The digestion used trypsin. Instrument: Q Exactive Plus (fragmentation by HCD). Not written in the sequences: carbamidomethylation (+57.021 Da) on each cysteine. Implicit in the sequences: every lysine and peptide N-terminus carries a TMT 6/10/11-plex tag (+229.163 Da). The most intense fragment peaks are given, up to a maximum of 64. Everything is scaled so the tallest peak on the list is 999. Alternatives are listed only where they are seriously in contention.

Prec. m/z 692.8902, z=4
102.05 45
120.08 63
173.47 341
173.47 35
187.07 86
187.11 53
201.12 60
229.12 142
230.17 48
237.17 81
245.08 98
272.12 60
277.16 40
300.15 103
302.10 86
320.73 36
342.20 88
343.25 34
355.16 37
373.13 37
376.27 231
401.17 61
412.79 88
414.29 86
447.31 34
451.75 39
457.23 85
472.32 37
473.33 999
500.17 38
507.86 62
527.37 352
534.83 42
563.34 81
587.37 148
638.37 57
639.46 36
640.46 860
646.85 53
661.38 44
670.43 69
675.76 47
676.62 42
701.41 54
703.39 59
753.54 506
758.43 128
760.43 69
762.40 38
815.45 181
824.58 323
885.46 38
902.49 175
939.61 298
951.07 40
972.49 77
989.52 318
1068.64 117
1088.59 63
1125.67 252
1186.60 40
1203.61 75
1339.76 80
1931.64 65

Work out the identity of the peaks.
y1 +K = 376.27, y2 +P = 473.33, y2++ = 237.17, y3 +N = 587.37, y4 +N = 701.41, y5 +G = 758.43, y6 +G = 815.45, y7 +S = 902.49, y7++ = 451.75, y8 +S = 989.52, y9 +V = 1088.59, y10 +D = 1203.61, b1 +L = 343.25, b2 +A = 414.29, b3 +L = 527.37, b4 +L = 640.46, b5 +L = 753.54, b6 +A = 824.58, b7 +D = 939.61, b8 +E = 1068.64, b9 +G = 1125.67, b11 +VD = 1339.76, y7-NH3 = 885.46, y8-NH3 = 972.49, y10-NH3 = 1186.60, AD internal = 187.07, VS internal = 187.11, DL-CO internal = 201.12, DL internal = 229.12, DE internal = 245.08, GVD internal = 272.12, LAD internal = 300.15, DEG internal = 302.10, DLL internal = 342.20, ADEG internal = 373.13, DEGV internal = 401.17, DLLD internal = 457.23, imm E = 102.05, cleaved tag = 230.17

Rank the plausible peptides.
LALLLADEGVDLLDVSSGGNNPK
Probability correct: 99%
Next best: nothing close

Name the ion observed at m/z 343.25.
The signal at m/z 343.25 is annotated b1: the first residue (L), charge 1+.

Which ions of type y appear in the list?
y1, y2, y3, y4, y5, y6, y7, y8, y9 and y10.